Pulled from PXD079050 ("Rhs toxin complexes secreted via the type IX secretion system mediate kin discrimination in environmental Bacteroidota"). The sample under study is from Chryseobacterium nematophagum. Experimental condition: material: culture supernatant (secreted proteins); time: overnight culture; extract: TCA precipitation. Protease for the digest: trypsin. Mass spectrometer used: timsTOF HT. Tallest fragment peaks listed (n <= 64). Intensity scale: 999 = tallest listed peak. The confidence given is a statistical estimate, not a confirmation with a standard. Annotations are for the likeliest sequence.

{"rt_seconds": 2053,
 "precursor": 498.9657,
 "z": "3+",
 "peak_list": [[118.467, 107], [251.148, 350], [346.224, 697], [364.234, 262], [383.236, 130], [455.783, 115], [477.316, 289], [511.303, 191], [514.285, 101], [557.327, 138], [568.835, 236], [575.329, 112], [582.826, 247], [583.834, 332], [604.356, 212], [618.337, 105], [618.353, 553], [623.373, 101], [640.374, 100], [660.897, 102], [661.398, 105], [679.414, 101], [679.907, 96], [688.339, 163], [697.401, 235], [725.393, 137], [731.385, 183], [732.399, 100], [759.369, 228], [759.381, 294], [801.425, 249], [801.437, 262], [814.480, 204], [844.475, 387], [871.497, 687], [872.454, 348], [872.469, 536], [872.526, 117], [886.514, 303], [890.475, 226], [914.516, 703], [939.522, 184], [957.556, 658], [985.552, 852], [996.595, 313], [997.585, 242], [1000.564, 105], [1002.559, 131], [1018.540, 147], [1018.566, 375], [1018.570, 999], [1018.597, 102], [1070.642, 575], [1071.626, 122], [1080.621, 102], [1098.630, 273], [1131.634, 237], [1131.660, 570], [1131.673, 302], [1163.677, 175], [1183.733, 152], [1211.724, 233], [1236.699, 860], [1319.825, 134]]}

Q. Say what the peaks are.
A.
557.327 → y5
814.480 → y7 +TR
871.497 → y8 +G
1018.570 → y9 +F
1131.660 → y10 +I
679.414 → y12++ +LI
251.148 → b2 +HL
364.234 → b3 +I
477.316 → b4 +I
582.826 → b10++
618.353 → b11++ +A
1000.564 → y9-H2O
346.224 → b3-H2O
1018.597 → b9-NH3

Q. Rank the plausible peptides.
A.
- HLIIFGTRPEAIK - 0.99